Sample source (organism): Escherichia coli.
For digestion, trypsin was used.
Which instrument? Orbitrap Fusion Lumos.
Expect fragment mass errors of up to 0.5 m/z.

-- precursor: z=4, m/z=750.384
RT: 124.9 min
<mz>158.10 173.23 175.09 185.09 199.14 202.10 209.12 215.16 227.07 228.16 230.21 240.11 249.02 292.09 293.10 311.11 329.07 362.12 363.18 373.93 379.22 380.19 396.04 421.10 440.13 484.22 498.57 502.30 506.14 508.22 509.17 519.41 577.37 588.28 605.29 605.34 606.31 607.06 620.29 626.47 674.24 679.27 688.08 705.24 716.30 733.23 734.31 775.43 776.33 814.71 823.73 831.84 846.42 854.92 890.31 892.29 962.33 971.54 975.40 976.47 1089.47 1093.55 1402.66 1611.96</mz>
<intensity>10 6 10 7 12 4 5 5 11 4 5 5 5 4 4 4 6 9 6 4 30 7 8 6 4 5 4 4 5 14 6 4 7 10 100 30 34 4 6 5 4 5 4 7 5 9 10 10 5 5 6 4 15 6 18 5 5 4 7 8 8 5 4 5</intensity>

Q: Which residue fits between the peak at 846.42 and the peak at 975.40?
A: A difference of 128.98 is observed; it matches glutamate (E), residue mass 129.04.

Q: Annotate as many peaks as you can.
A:
y1 +R 175.09
y3 +FG 379.22
y4 +E 508.22
y5 +P 605.29
y7 +GI 775.43
y8 +D 890.31
y9^2 +I 502.30
b3 +KAE 329.07
b5 +QY 620.29
b6 +L 733.23
b7 +L 846.42
b8 +E 975.40
b9 +N 1089.47
y1-NH3 158.10
y2-NH3 215.16
y3-NH3 362.12
y5-NH3 588.28
b4-NH3 440.13
b6-NH3 716.30
b12-H2O 1402.66
y3 M+1 380.19
y4 M+1 509.17
y7 M+1 776.33

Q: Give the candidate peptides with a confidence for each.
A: KAEQYLLENETTKNYLGIDGIPEFGR
Estimated probability: 0.99
Other possibilities: none

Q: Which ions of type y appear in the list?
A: y1, y3, y4, y5, y7, y8 and y9.